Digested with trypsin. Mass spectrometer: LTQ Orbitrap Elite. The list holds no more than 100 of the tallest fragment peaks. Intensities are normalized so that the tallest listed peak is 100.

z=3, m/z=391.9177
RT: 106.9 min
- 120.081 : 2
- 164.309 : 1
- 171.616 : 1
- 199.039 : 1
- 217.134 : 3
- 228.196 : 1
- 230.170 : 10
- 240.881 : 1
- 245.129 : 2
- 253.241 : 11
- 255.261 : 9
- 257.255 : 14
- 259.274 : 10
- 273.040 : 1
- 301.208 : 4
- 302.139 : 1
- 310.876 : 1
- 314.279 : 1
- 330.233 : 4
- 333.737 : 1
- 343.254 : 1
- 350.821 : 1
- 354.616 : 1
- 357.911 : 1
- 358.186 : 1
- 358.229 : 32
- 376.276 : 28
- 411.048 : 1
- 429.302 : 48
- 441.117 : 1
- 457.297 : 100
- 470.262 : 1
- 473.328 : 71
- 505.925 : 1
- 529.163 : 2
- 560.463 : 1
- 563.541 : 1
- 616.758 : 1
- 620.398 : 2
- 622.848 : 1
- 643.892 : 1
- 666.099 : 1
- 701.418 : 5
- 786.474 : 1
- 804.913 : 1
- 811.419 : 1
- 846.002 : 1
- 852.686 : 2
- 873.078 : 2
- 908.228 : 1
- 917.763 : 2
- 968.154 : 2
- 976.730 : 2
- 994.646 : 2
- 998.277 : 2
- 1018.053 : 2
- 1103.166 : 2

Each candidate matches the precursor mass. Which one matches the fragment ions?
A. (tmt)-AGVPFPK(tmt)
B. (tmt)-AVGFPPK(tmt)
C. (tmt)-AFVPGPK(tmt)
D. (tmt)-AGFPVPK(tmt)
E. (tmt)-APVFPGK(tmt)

Option A: (tmt)-AGVPFPK(tmt).

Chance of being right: 0.98
Matched peaks:
mz,ion
120.081,F immonium
217.134,int. PF-CO
230.170,intact tag
245.129,int. PF
301.208,b1
330.233,a2
358.229,b2
376.276,y1
429.302,a3
457.297,b3
473.328,y2
620.398,y3
701.418,b5